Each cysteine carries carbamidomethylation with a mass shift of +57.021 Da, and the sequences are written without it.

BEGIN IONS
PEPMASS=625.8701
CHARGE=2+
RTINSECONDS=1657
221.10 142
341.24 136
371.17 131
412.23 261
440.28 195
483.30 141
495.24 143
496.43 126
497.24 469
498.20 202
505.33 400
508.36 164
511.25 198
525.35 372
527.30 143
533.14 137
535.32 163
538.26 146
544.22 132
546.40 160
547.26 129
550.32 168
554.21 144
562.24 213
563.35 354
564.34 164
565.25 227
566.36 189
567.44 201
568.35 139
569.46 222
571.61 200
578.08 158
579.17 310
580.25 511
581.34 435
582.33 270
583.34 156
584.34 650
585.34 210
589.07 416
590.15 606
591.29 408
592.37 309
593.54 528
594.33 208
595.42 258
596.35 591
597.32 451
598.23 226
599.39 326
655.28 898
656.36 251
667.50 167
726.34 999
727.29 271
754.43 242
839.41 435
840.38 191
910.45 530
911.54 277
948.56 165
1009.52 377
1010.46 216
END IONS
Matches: {"LKVALAASGHQR": "99%"}
Modifications: none
Bonds covered: 10 of 11
Interpreted peaks: 440.28 y3 +HQR, 497.24 y4 +G, 584.34 y5 +S, 655.28 y6 +A, 726.34 y7 +A, 839.41 y8 +L, 910.45 y9 +A, 1009.52 y10 +V, 505.33 y10^2+, 569.46 y11^2+ +K, 341.24 b3 +LKV, 412.23 b4 +A, 525.35 b5 +L, 596.35 b6 +A, 667.50 b7 +A, 754.43 b8 +S, 948.56 b10 +GH, 508.36 b5-NH3, 498.20 y4 13C, 585.34 y5 13C, 656.36 y6 13C, 727.29 y7 13C, 840.38 y8 13C, 911.54 y9 13C, 1010.46 y10 13C

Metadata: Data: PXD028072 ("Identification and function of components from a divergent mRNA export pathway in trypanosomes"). This one is from Trypanosoma cruzi Dm28c. Experimental condition: strain: Dm28c; genotype: wild type. Proteins were digested with trypsin. MS used: LTQ Orbitrap XL ETD. Fragments were measured at unit resolution, so match them within 0.5 m/z.